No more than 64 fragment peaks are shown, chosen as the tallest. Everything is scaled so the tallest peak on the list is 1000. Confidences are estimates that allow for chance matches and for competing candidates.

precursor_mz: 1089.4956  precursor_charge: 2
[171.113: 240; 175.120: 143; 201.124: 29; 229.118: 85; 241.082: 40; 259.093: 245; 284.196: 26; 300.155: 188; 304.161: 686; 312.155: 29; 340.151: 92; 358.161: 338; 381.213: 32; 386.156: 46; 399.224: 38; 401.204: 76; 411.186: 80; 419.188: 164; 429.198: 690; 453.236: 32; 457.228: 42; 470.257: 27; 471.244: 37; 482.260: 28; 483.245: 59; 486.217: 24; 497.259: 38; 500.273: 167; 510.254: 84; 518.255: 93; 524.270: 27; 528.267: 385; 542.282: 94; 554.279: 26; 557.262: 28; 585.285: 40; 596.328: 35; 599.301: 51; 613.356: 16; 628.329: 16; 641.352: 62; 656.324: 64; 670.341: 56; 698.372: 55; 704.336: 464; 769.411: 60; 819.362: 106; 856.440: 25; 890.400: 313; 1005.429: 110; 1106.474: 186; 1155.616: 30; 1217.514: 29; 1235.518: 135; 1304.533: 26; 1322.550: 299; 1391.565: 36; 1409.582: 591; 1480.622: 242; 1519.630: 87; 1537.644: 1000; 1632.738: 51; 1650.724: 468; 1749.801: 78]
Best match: AVEEVIGASSETDADWVDER, 0.99
Modifications: none; Calculated monoisotopic mass: 2176.9760 Da; Explained intensity: 91%; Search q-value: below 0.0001; Organism: Frankia alni; Observed mass: 2176.977 Da
What each peak is:
[171.113: 240 = b2; 175.120: 143 = y1; 201.124: 29 = int VE-CO; 229.118: 85 = int VE; 241.082: 40 = int EE-H2O; 259.093: 245 = int EE; 284.196: 26 = ?; 300.155: 188 = b3; 304.161: 686 = y2; 312.155: 29 = ?; 340.151: 92 = int VEE-H2O; 358.161: 338 = int VEE; 381.213: 32 = ?; 386.156: 46 = ?; 399.224: 38 = int EVIG; 401.204: 76 = a4; 411.186: 80 = b4-H2O; 419.188: 164 = y3; 429.198: 690 = b4; 453.236: 32 = ?; 457.228: 42 = int VEEV; 470.257: 27 = ?; 471.244: 37 = int EEVI; 482.260: 28 = ?; 483.245: 59 = ?; 486.217: 24 = ?; 497.259: 38 = ?; 500.273: 167 = a5; 510.254: 84 = b5-H2O; 518.255: 93 = y4; 524.270: 27 = ?; 528.267: 385 = b5; 542.282: 94 = ?; 554.279: 26 = ?; 557.262: 28 = ?; 585.285: 40 = ?; 596.328: 35 = ?; 599.301: 51 = ?; 613.356: 16 = a6; 628.329: 16 = ?; 641.352: 62 = b6; 656.324: 64 = ?; 670.341: 56 = ?; 698.372: 55 = b7; 704.336: 464 = y5; 769.411: 60 = b8; 819.362: 106 = y6; 856.440: 25 = b9; 890.400: 313 = y7; 1005.429: 110 = y8; 1106.474: 186 = y9; 1155.616: 30 = ?; 1217.514: 29 = y10-H2O; 1235.518: 135 = y10; 1304.533: 26 = y11-H2O; 1322.550: 299 = y11; 1391.565: 36 = y12-H2O; 1409.582: 591 = y12; 1480.622: 242 = y13; 1519.630: 87 = y14-H2O; 1537.644: 1000 = y14; 1632.738: 51 = ?; 1650.724: 468 = y15; 1749.801: 78 = y16]

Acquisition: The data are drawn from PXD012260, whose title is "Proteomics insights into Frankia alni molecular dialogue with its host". The sample was sourced from Frankia alni ACN14a. Recorded for this sample: strain: ACN14a. enzyme=trypsin. These spectra were measured on Q Exactive.